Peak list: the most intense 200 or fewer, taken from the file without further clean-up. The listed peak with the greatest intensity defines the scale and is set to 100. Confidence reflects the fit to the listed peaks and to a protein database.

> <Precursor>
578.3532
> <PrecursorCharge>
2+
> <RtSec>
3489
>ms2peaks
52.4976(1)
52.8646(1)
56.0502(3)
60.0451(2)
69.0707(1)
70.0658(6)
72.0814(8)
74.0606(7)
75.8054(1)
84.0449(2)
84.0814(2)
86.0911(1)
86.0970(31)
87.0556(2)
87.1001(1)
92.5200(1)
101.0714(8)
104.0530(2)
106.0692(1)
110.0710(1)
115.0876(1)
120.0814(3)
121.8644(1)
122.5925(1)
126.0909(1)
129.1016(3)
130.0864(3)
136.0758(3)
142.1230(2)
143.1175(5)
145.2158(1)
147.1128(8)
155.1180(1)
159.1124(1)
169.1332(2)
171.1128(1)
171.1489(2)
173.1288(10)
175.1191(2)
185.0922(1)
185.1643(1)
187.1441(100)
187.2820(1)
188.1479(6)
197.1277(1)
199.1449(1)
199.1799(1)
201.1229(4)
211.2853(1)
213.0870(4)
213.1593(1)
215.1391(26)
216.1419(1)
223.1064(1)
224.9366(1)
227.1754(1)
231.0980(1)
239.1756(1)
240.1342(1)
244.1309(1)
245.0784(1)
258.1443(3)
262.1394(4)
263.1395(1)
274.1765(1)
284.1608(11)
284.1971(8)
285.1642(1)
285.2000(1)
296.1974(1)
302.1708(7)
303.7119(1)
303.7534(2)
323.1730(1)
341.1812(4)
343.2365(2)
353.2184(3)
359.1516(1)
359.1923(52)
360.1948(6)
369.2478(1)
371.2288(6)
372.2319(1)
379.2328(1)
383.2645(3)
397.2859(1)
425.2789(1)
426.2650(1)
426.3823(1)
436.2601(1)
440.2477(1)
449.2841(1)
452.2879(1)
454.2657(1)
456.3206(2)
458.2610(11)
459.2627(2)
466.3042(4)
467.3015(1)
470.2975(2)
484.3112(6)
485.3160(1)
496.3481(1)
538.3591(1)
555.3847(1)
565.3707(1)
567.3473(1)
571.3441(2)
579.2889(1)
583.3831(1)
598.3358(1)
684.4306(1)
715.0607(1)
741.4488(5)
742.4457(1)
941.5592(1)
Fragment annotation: a2 187.1441; y3 359.1923; imm(L/I) 86.0970; b2 215.1391; b3-18 284.1608; y4 458.2610; int. LS-28 173.1288; y1 147.1128; int. LGL 284.1971; imm(V) 72.0814; b3 302.1708; a1 74.0606; y7^2 371.2288; y3 M+1 360.1948; a2 M+1 188.1479; imm(P) 70.0658; int. LG-28 143.1175; y7 741.4488; int. LS 201.1229; y3-18 341.1812; y2 262.1394; int. PD 213.0870; int. SLG 258.1443; y1-18 129.1016; int. GLIV 383.2645; y1-17 130.0864; y5 571.3441; imm(K-17) 84.0814; imm(S) 60.0451; y4 M+1 459.2627; b5-18 454.2657; b3-18 M+1 285.1642; int. LG 171.1128; int. LGL M+1 285.2000; b6-18 567.3473; y7 M+1 742.4457; imm(L/I) M+1 87.1001; b2 M+1 216.1419; int. LI 227.1754; b2-18 197.1277; int. PD-28 185.0922; y6 684.4306; int. LI-28 199.1799; int. SLG-18 240.1342; int. IV 213.1593; y4-18 440.2477; y9 941.5592; int. IV-28 185.1643; y2-18 244.1309; a3 274.1765
Sequence: TLSLGLIVPDK
Certainty: very high, 99%
PTMs: none
Intensity explained: 80%
Species: Fructobacillus tropaeoli
Neutral mass: 1154.692 Da
Stretches of unproven order: T1-L2

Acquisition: The biological material was derived from Fructobacillus tropaeoli. Sample conditions: strain: CRL 2034; material: cell-free extract; medium: MRSf; time: 24 h growth; extract: size-exclusion chromatography selenium peak fraction, trypsin digest. Proteolysis was carried out with trypsin. Recorded with HCD fragmentation (instrument: Q Exactive HF).